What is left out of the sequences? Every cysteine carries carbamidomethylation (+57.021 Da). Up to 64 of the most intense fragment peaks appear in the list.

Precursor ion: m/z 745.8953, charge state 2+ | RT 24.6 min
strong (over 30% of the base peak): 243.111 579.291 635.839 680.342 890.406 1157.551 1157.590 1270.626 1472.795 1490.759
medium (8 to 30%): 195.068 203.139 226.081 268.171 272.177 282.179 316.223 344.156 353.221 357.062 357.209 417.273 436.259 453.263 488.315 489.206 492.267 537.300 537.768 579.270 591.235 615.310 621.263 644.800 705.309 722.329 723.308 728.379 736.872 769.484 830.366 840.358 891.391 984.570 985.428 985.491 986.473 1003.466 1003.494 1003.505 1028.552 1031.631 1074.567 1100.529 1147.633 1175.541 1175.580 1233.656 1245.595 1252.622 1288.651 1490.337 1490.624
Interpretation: NQTYNTPAIATLAL
Confidence: 0.99
Modifications: none
Elemental formula: C66H107N17O22
Calculated mass: 1489.7777 Da
Error: -1.1 ppm
Bond coverage: 10 of 13
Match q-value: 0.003
Neutral mass: 1489.776 Da
Cleavage: one end was not made by the enzyme
Fragment ions:
mz,ion
1270.626,b12-H2O
1157.551,b11-H2O
890.406,b8
243.111,b2
1003.494,b9
722.329,b6
203.139,y2
488.315,y5
984.570,y10
986.473,b9-NH3
985.491,b9-H2O
769.484,y8
316.223,y3
1175.580,b11
344.156,b3
226.081,b2-NH3
282.179,PAI internal
353.221,PAIA internal
417.273,y4
489.206,b4-H2O
621.263,b5
1288.651,b12
357.209,AIAT internal
1147.633,y11

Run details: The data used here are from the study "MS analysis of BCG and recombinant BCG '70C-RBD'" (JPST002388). Proteins were cut into peptides with trypsin. The instrument used was TripleTOF 5600.